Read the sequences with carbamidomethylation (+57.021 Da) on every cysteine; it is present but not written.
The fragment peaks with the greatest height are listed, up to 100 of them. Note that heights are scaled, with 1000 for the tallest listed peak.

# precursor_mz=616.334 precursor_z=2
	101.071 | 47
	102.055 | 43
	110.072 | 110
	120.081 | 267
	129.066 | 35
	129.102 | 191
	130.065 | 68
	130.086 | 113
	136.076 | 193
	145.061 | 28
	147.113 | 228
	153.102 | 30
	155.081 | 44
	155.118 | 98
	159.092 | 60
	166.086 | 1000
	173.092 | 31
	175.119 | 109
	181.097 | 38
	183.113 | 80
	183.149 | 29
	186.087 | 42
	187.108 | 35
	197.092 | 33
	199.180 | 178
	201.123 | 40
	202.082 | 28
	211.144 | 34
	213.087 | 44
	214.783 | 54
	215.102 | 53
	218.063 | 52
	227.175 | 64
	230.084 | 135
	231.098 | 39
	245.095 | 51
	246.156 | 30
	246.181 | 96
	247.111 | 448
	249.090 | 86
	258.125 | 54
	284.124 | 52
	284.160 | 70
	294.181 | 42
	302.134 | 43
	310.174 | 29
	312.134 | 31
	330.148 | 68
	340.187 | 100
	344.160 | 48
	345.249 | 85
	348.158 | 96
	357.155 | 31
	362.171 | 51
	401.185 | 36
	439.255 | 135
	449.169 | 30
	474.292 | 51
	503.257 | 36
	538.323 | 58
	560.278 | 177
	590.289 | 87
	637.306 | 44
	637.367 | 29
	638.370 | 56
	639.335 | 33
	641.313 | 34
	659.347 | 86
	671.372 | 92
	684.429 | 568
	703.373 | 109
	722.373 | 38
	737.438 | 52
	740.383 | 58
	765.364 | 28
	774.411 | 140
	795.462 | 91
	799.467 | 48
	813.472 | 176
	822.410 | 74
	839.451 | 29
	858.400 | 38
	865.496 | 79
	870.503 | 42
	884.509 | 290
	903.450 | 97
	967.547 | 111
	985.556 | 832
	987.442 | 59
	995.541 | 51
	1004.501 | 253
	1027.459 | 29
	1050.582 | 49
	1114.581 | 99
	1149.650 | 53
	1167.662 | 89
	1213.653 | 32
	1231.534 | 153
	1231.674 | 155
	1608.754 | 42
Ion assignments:
  147.113 y1
  246.181 y2
  345.249 y3
  474.292 y4
  684.429 y6
  813.472 y7
  884.509 y8
  985.556 y9
  247.111 b2
  348.158 b3
  129.102 y1-H2O
  130.086 y1-NH3
  795.462 y7-H2O
  967.547 y9-H2O
  1114.581 y10-H2O
  183.113 b2-CH4SO
  284.160 b3-CH4SO
  330.148 b3-H2O
  401.185 b4-H2O
  284.124 int. TAE-H2O
  302.134 int. TAE
  340.187 int. EPL
  439.255 int. PLEV
  449.169 int. M[+15.9949]TAE
  538.323 int. PLEVV
  102.055 imm E
Possible sequences: {"VM[+15.9949]TAEPLEVVK": 0.99}
Modifications: oxidation on M2 | Order not fixed by the main ion series: V1-M2, P6-L7

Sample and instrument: The sample analysed here came from Nicotiana benthamiana. Recorded for this sample: material: leaf; extract: streptavidin-enriched biotinylated proteins; treatment: biotin labelling; method: Q Exactive HF, top7; pooled peak list. Proteins were proteolysed with trypsin. Multiply charged fragments may be listed at their singly charged m/z, since the data were charge-deconvoluted.